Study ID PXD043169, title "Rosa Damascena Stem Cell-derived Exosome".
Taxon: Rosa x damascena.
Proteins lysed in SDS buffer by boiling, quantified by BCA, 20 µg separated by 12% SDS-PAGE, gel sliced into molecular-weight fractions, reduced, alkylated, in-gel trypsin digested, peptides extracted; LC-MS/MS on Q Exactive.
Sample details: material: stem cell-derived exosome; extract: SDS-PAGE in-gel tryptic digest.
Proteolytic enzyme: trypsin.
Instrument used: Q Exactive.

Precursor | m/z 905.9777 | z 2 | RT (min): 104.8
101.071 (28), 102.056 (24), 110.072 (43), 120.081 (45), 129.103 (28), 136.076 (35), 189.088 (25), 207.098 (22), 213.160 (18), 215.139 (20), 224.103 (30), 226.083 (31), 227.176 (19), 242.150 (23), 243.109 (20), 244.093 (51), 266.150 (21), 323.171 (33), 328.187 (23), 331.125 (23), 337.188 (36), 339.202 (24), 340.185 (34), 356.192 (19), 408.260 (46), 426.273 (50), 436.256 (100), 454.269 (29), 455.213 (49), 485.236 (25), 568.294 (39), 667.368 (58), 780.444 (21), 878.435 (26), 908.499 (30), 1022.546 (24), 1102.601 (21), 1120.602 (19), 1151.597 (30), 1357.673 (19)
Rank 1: LGPSVPEIDLVLQNEST
Estimated probability: 60%
Other candidates: anything else - 40%
Precursor neutral mass: 1809.941 Da
Interpreted peaks: b5-H2O = 436.256 | int(PEIDLV) = 667.368 | a5 = 426.273 | int(PEID) = 455.213 | int(PEIDL) = 568.294 | b4-H2O = 337.188 | int(PEI) = 340.185 | b5 = 454.269 | Imm-Q = 101.071 | int(LQNE) = 485.236 | y2-H2O = 189.088 | y1-H2O = 102.056 | int(DLV) = 328.187 | int(NES) = 331.125 | y2 = 207.098 | b11-H2O = 1102.601 | int(LQN) = 356.192 | y12 = 1357.673